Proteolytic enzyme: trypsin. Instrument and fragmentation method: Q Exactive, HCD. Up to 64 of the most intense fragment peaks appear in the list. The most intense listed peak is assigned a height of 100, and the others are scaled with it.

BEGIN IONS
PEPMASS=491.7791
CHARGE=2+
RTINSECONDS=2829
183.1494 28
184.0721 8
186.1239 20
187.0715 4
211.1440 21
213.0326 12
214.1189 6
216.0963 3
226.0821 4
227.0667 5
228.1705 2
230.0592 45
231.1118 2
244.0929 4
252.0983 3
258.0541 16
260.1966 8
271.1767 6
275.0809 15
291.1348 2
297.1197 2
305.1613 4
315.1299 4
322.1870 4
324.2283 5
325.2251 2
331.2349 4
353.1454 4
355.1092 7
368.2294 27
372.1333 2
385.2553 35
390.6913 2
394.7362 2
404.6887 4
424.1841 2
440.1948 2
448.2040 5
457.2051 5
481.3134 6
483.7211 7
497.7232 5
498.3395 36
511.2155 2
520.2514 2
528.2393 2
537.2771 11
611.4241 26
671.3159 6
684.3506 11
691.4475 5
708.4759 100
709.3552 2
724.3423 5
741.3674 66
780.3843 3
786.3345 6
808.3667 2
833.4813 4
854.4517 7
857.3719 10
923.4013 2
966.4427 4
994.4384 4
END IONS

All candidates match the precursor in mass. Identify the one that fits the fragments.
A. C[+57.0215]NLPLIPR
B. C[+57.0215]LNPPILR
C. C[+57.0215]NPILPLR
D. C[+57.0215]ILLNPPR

The peptide is C[+57.0215]NPILPLR (C).

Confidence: 0.99
Ion assignments: 385.2553: y3 +PLR, 498.3395: y4 +L, 611.4241: y5 +I, 708.4759: y6 +P, 275.0809: b2 +C[+57.0215]N, 372.1333: b3 +P, 271.1767: y2-17, 368.2294: y3-17, 481.3134: y4-17, 691.4475: y6-17, 258.0541: b2-17, 355.1092: b3-17, 183.1494: PI-28 internal, 211.1440: PI internal, 324.2283: PIL internal
Probable co-eluting peptide: GAIGFNTFR, charge 2, m/z 491.76; its peaks: 322.1870: y2, 537.2771: y4, 684.3506: y5, 741.3674: y6, 854.4517: y7